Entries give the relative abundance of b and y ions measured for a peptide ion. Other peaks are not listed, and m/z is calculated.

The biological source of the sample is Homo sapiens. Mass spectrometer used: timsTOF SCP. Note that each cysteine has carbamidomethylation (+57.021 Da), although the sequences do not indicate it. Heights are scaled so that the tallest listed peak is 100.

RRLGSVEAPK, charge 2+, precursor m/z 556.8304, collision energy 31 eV
244.166: I = 67.5 (y2)
315.203: I = 60.0 (y3)
444.245: I = 76.7 (y4)
543.314: I = 49.2 (y5)
669.415: I = 60.0 (b6)
687.367: I = 60.0 (y7)
798.458: I = 100.0 (b7)
800.451: I = 33.3 (y8)
869.495: I = 46.7 (b8)

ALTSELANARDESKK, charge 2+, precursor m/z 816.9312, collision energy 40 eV
362.240: I = 59.0 (y3)
491.282: I = 6.9 (y4)
502.251: I = 56.9 (b5)
606.309: I = 100.0 (y5)
615.335: I = 63.9 (b6)
686.372: I = 53.5 (b7)
762.410: I = 61.1 (y6)
947.490: I = 56.2 (y8)
1018.528: I = 70.8 (y9)
1260.654: I = 6.2 (y11)

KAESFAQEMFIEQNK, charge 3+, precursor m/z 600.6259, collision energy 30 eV
261.156: I = 35.2 (y2)
317.663: I = 51.4 (b6 2+)
389.214: I = 29.1 (y3)
455.229: I = 57.5 (y7 2+)
518.257: I = 40.2 (y4)
563.282: I = 86.0 (b5)
619.298: I = 24.0 (y10 2+)
631.341: I = 97.2 (y5)
634.320: I = 40.8 (b6)
762.378: I = 100.0 (b7)
778.409: I = 88.8 (y6)
827.383: I = 41.9 (b14 2+)
891.421: I = 68.7 (b8)
909.450: I = 48.0 (y7)
1038.492: I = 31.8 (y8)
1169.530: I = 5.0 (b10)

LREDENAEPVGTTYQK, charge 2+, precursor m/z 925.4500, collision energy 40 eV
438.235: I = 62.2 (y3)
539.282: I = 45.4 (y4)
697.352: I = 80.7 (y6)
828.385: I = 57.1 (b7)
893.473: I = 73.9 (y8)
957.427: I = 100.0 (b8)

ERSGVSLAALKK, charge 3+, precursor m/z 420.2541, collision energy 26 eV
230.168: I = 1.8 (y4 2+)
265.140: I = 0.9 (b5 2+)
265.687: I = 2.6 (y5 2+)
275.208: I = 18.3 (y2)
286.151: I = 6.4 (b2)
308.656: I = 5.9 (b6 2+)
322.229: I = 3.2 (y6 2+)
365.198: I = 2.1 (b7 2+)
365.745: I = 3.9 (y7 2+)
373.183: I = 1.8 (b3)
388.292: I = 15.2 (y3)
400.717: I = 3.1 (b8 2+)
415.279: I = 1.7 (y8 2+)
430.204: I = 38.8 (b4)
436.235: I = 1.0 (b9 2+)
443.790: I = 1.4 (y9 2+)
459.329: I = 45.9 (y4)
487.306: I = 0.3 (y10 2+)
529.273: I = 31.3 (b5)
530.366: I = 54.0 (y5)
556.825: I = 0.8 (b11 2+)
565.356: I = 0.7 (y11 2+)
616.305: I = 100.0 (b6)
643.450: I = 11.3 (y6)
729.389: I = 24.8 (b7)
730.482: I = 13.6 (y7)
800.426: I = 4.8 (b8)
829.551: I = 0.8 (y8)
871.463: I = 1.1 (b9)
984.547: I = 0.9 (b10)

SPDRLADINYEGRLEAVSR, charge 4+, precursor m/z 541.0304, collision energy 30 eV
262.151: I = 14.8 (y2)
300.119: I = 13.2 (b3)
320.674: I = 32.5 (b6 2+)
361.219: I = 21.6 (y3)
378.188: I = 36.1 (b7 2+)
415.746: I = 18.4 (y7 2+)
432.257: I = 21.1 (y4)
434.730: I = 30.7 (b8 2+)
444.257: I = 100.0 (y8 2+)
456.220: I = 17.7 (b4)
491.751: I = 37.3 (b9 2+)
508.778: I = 67.0 (y9 2+)
561.299: I = 16.6 (y5)
569.304: I = 15.2 (b5)
573.283: I = 19.5 (b10 2+)
590.309: I = 32.7 (y10 2+)
640.341: I = 14.6 (b6)
647.331: I = 66.8 (y11 2+)
666.315: I = 16.1 (b12 2+)
674.383: I = 23.9 (y6)
703.873: I = 4.8 (y12 2+)
755.368: I = 47.9 (b7)
761.386: I = 22.5 (y13 2+)
868.452: I = 9.5 (b8)
982.495: I = 8.0 (b9)

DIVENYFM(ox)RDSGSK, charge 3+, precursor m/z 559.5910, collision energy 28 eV
229.118: I = 28.3 (b2)
291.166: I = 23.3 (y3)
325.167: I = 41.2 (y6 2+)
378.198: I = 77.1 (y4)
472.219: I = 26.7 (y8 2+)
553.750: I = 30.5 (y9 2+)
610.772: I = 32.7 (y10 2+)
649.326: I = 41.2 (y6)
675.293: I = 44.0 (y11 2+)
724.827: I = 100.0 (y12 2+)
796.362: I = 26.1 (y7)
943.430: I = 25.5 (y8)
1106.494: I = 17.9 (y9)
1220.536: I = 15.7 (y10)

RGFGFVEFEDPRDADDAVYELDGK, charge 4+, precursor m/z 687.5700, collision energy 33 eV
319.161: I = 38.0 (y3)
362.679: I = 49.2 (y6 2+)
397.203: I = 47.5 (b7 2+)
412.213: I = 61.4 (y7 2+)
418.220: I = 45.9 (b4)
432.245: I = 51.2 (y4)
561.288: I = 61.4 (y5)
565.288: I = 75.2 (b5)
592.772: I = 8.9 (b10 2+)
664.357: I = 100.0 (b6)
719.349: I = 32.0 (b12 2+)
724.351: I = 57.1 (y6)
782.368: I = 28.7 (y14 2+)
793.399: I = 89.5 (b7)
812.381: I = 17.2 (b14 2+)
823.420: I = 57.4 (y7)
839.881: I = 23.1 (y15 2+)
894.457: I = 32.3 (y8)
904.403: I = 33.0 (y16 2+)
927.408: I = 55.5 (b16 2+)
940.468: I = 31.7 (b8)
962.927: I = 51.5 (b17 2+)
977.937: I = 46.2 (y17 2+)
1012.461: I = 37.0 (b18 2+)
1042.458: I = 37.6 (y18 2+)
1069.510: I = 19.5 (b9)
1091.992: I = 23.4 (y19 2+)
1184.537: I = 30.7 (b10)

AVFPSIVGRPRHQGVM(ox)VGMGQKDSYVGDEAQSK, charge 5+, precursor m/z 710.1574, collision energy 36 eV
234.145: I = 45.8 (y2)
318.181: I = 45.8 (b3)
415.234: I = 43.9 (b4)
433.241: I = 100.0 (y4)
562.283: I = 63.7 (y5)
663.812: I = 61.1 (y12 2+)
677.310: I = 87.3 (y6)
734.332: I = 93.7 (y7)
833.400: I = 35.0 (y8)
850.383: I = 21.0 (y16 2+)
953.017: I = 68.2 (b18 2+)
1083.495: I = 43.3 (y10)

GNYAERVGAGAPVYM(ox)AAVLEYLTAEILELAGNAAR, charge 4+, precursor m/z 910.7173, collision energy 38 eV
317.193: I = 35.6 (y3)
431.236: I = 33.1 (y4)
457.756: I = 75.0 (y9 2+)
488.236: I = 56.2 (b10 2+)
488.258: I = 71.2 (y5)
523.754: I = 80.0 (b11 2+)
559.295: I = 100.0 (y6)
572.281: I = 55.0 (b12 2+)
621.815: I = 41.3 (b13 2+)
672.379: I = 38.7 (y7)
703.347: I = 71.2 (b14 2+)
776.864: I = 46.9 (b15 2+)
790.384: I = 34.4 (b7)
801.421: I = 83.1 (y8)
847.901: I = 86.9 (b17 2+)
897.436: I = 51.3 (b18 2+)
914.505: I = 49.4 (y9)
918.443: I = 37.5 (b9)
973.533: I = 59.4 (y18 2+)
1046.501: I = 13.7 (b11)
1156.573: I = 51.9 (b22 2+)
1156.632: I = 25.6 (y11)
1328.717: I = 43.8 (y13)

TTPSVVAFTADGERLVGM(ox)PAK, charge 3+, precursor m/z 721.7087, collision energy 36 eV
300.155: I = 27.2 (b3)
315.203: I = 48.7 (y3)
519.260: I = 51.3 (y5)
537.292: I = 47.1 (y10 2+)
585.324: I = 60.2 (b6)
618.328: I = 19.9 (y6)
630.324: I = 68.1 (y12 2+)
656.361: I = 45.6 (b7)
680.848: I = 61.3 (y13 2+)
754.382: I = 47.1 (y14 2+)
789.901: I = 100.0 (y15 2+)
803.430: I = 34.5 (b8)
839.435: I = 84.3 (y16 2+)
888.969: I = 51.3 (y17 2+)
932.485: I = 92.7 (y18 2+)
981.012: I = 39.3 (y19 2+)
1073.577: I = 37.7 (y10)
1188.604: I = 26.2 (y11)

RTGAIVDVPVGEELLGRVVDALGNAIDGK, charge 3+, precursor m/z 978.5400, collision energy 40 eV
319.161: I = 70.7 (y3)
503.282: I = 91.9 (y5)
674.347: I = 62.6 (y7)
713.394: I = 84.9 (b7)
812.462: I = 56.5 (b8)
858.468: I = 98.0 (y9)
981.063: I = 36.4 (b19 2+)
1072.563: I = 98.0 (y11)
1111.113: I = 100.0 (y22 2+)
1130.637: I = 83.8 (b22 2+)
1159.147: I = 85.8 (b23 2+)